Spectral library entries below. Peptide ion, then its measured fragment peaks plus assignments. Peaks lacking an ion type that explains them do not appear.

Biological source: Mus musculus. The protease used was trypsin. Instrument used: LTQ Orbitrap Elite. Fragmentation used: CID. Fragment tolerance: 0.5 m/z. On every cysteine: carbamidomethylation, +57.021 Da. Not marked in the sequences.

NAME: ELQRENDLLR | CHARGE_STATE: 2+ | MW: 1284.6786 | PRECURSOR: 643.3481
[243.21, 41] b2
[270.24, 7] y2-H2O
[288.25, 19] y2
[401.38, 29] y3
[513.33, 6] y8-H2O++
[516.60, 20] y4
[527.49, 10] b4
[634.34, 28] precursor-H2O++
[770.38, 6] b6
[885.51, 39] b7
[1043.68, 100] y8
[1044.74, 43] y8 13C
[1111.80, 15] b9
Assignment confidence: fairly confident, 95%

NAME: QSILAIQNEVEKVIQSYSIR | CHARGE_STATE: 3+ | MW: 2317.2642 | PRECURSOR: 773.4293
[375.27, 12] y3
[495.30, 8] b5-H2O
[538.46, 14] y4
[608.40, 15] b6-H2O or y5-NH3
[625.41, 25] y5
[661.54, 8] y11++
[727.18, 20] b13++
[753.31, 62] y6
[783.06, 10] y13++
[847.45, 63] b15++ or y14++
[866.59, 43] y7
[867.55, 14] y7 13C
[903.81, 85] y15++
[939.32, 100] y16++
[965.58, 16] y8
[966.67, 9] y8 13C
[995.97, 79] y17++
Assignment confidence: confident, 99%